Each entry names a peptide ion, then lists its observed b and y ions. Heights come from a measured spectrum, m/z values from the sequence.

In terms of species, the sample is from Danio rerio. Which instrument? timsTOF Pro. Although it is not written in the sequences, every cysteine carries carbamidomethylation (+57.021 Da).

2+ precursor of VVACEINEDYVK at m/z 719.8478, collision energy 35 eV
270.18	15	b3+
409.24	71	y3+
430.21	44	b4+
524.27	41	y4+
653.31	100	y5+
672.34	33	b6+
767.36	34	y6+
880.44	38	y7+
1009.48	44	y8+
1240.55	48	y10+

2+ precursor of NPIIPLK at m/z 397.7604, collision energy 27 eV
260.20	23	y2+
325.19	15	b3+
357.25	100	y3+
438.27	8	b4+
470.33	47	y4+
583.42	17	y5+
680.47	10	y6+

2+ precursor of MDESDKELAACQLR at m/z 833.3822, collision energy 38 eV
288.20	37	y2+
376.12	100	b3+
576.29	31	y4+
578.18	44	b5+
647.33	21	y5+
718.37	17	y6+
831.45	17	y7+
960.49	10	y8+
1019.43	26	b9+
1088.59	12	y9+

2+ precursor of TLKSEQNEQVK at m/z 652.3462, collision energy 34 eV
374.24	85	y3+
430.27	27	b4+
503.28	27	y4+
559.31	45	b5+
617.33	44	y5+
687.37	51	b6+
745.38	54	y6+
801.41	21	b7+
874.43	25	y7+
930.45	48	b8+
961.46	100	y8+
1058.51	11	b9+
1089.55	11	y9+

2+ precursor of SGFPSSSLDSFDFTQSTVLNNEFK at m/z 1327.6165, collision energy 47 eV
294.18	43	y2+
423.22	100	y3+
476.21	70	b5+
537.27	17	y4+
651.31	57	y5+
764.39	81	y6+
878.39	38	b9+

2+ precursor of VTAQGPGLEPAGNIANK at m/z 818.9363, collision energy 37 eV
261.16	34	y2+
272.16	37	b3+
332.19	72	y3+
400.22	100	b4+
445.28	46	y4+
457.24	49	b5+
554.29	29	b6+
559.32	48	y5+
611.31	23	b7+
616.34	29	y6+
687.38	47	y7+
724.40	36	b8+
784.43	58	y8+
853.44	9	b9+
913.47	48	y9+
1021.53	8	b11+
1026.56	39	y10+
1083.58	22	y11+
1180.63	23	y12+
1237.65	27	y13+
1376.72	9	b15+

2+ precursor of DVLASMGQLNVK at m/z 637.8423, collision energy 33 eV
215.10	22	b2+
246.18	8	y2+
328.19	63	b3+
360.22	96	y3+
399.22	45	b4+
473.31	86	y4+
486.26	32	b5+
601.37	10	y5+
617.30	9	b6+
658.39	95	y6+
674.32	10	b7+
789.43	100	y7+
802.38	8	b8+
876.46	64	y8+
915.46	30	b9+
947.50	78	y9+
1029.50	21	b10+
1060.58	9	y10+
1128.57	16	b11+

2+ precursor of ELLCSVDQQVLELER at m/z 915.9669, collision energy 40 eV
243.13	93	b2+
304.16	71	y2+
356.22	80	b3+
417.25	100	y3+
516.25	71	b4+
546.29	71	y4+
603.28	18	b5+
659.37	39	y5+
702.35	64	b6+
758.44	66	y6+
817.38	77	b7+
886.50	18	y7+
945.43	45	b8+
1014.56	16	y8+
1129.58	43	y9+
1475.72	23	y12+